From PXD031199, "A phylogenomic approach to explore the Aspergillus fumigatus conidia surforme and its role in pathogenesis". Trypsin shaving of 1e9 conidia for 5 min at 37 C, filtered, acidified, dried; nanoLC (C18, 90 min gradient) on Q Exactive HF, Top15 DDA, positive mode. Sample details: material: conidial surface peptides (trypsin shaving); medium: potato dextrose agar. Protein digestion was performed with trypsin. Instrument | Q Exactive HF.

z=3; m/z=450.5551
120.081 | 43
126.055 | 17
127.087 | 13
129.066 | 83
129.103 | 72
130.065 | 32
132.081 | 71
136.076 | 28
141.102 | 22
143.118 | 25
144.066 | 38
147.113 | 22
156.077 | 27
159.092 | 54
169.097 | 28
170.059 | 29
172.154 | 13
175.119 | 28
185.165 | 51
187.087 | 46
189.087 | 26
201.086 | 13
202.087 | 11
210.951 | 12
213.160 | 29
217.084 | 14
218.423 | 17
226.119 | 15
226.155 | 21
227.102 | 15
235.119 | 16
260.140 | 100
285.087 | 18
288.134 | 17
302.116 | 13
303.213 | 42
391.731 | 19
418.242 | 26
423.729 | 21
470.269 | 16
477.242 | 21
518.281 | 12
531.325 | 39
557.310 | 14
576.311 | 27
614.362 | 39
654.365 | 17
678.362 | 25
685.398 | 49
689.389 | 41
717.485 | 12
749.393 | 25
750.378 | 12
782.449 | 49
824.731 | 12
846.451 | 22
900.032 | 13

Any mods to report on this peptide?
Yes, list oxidation on M7.

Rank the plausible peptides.
TWDTPAM(ox)IDRK
Chance of being right: 99%

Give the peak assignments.
a2 260.140
y1-H2O 129.103
imm. W 159.092
y7-CH4SO 782.449
y6-CH4SO 685.398
y2 303.213
y4 531.325
y5-CH4SO 614.362
y3 418.242
y5 678.362
y6 749.393
y1 147.113
y7 846.451
y7(2+) 423.729
y7-CH4SO(2+) 391.731
b2 288.134

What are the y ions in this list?
y1, y2, y3, y4, y5, y6 and y7.

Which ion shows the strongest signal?
The signal at m/z 260.140 corresponds to a2, namely the first 2 residues (TW), charge 1+, minus CO.

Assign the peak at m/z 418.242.
It is y3 at m/z 418.242: the last 3 residues (DRK), charge 1+.

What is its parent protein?
chitinase (CNMCM8927_000900, A0AAN5YJ33, Aspergillus lentulus), residues 379 to 389 (shared; other genes: 2).